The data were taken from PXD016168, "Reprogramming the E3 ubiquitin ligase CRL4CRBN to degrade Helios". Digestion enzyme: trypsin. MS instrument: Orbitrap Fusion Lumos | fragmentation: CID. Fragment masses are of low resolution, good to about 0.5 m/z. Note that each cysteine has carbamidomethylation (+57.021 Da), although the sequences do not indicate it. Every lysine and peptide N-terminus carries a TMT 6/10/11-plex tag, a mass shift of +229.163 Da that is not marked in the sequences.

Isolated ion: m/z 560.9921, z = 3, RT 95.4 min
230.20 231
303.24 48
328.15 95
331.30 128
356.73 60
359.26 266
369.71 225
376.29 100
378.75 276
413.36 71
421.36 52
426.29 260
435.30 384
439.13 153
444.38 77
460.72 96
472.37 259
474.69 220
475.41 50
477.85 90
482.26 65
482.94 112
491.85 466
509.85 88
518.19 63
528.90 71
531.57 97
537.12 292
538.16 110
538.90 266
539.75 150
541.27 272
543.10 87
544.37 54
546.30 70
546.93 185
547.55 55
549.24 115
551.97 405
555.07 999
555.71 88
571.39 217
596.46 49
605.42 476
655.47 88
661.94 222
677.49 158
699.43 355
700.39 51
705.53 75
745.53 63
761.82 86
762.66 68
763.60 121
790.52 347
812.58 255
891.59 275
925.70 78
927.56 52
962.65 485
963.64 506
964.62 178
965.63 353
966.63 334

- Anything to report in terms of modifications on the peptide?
  No modifications to list.

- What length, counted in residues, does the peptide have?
  Residues: 13.

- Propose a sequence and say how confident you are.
  NSSHTLLQVLSPR
Probability correct: 0.99

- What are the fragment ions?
  b4(2+) = 328.15, y3 = 359.26, b5(2+) = 378.75, b2-18 = 413.36, b6-18(2+) = 426.29, b6(2+) = 435.30, y4 = 472.37, b7-18(2+) = 482.94, b7(2+) = 491.85, b3 = 518.19, b8-18(2+) = 546.93, parent-18(3+) = 555.07, y5 = 571.39, b9-18(2+) = 596.46, b9(2+) = 605.42, b4 = 655.47, b10(2+) = 661.94, y6 = 699.43, y6+i = 700.39, b11(2+) = 705.53, y7 = 812.58, y8 = 925.70

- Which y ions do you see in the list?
  y3, y4, y5, y6, y7 and y8.

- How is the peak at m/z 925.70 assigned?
  The ion at m/z 925.70 is y8, corresponding to the last 8 residues (LLQVLSPR), charge 1+.

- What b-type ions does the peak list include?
  b3, b4, b5, b6, b7, b9, b10 and b11.